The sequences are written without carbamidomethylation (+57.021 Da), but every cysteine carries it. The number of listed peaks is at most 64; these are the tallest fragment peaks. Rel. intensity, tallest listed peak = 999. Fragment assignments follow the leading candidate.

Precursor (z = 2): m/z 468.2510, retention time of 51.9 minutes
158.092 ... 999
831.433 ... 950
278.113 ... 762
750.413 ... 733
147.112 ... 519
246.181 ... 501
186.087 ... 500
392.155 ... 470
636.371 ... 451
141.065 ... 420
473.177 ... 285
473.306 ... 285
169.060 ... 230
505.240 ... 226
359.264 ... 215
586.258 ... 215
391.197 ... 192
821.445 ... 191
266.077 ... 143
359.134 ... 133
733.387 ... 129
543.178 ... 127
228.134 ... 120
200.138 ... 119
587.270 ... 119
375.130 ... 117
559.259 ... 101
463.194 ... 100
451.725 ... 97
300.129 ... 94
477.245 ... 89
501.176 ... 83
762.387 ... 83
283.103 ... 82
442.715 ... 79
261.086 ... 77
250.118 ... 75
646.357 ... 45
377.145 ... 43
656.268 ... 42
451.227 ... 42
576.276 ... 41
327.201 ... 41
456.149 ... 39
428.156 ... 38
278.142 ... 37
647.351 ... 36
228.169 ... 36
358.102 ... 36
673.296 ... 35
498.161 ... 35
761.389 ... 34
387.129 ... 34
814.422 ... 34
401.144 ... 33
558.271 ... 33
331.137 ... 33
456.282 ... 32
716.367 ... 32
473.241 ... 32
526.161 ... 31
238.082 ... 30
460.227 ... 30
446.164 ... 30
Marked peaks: {"a2": 158.09, "NY internal": 278.11, "y6": 750.41, "y1": 147.11, "y2": 246.18, "b2": 186.09, "NYN internal": 392.16, "y5": 636.37, "y4": 473.31, "b2-NH3": 169.06, "NYNI internal": 505.24, "y3": 359.26, "YNI internal": 391.20, "y7": 821.45, "y6-NH3": 733.39, "NI internal": 228.13, "NI-CO internal": 200.14, "b4": 463.19, "b3": 300.13, "b3-NH3": 283.10, "NY-CO internal": 250.12, "NIV internal": 327.20, "y2-H2O": 228.17, "b6-NH3": 673.30, "y4-NH3": 456.28, "b4-NH3": 446.16}
Plausible peptides: {"NANYNIVK": 0.99}
Modified residues: none
Theoretical neutral mass: 934.4872 Da
Precursor mass error: +0.2 ppm
Bonds covered: 7 of 7
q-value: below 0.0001
Protein's organism: Bdellovibrio bacteriovorus
Measured neutral mass: 934.487 Da

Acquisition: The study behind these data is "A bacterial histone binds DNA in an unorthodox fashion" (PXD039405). Sample conditions: organism: Bdellovibrio bacteriovorus; material: cells; extract: whole cell extract; method: Q Exactive, HCD, 120 min gradient. Digested with trypsin. Ions fragmented via HCD.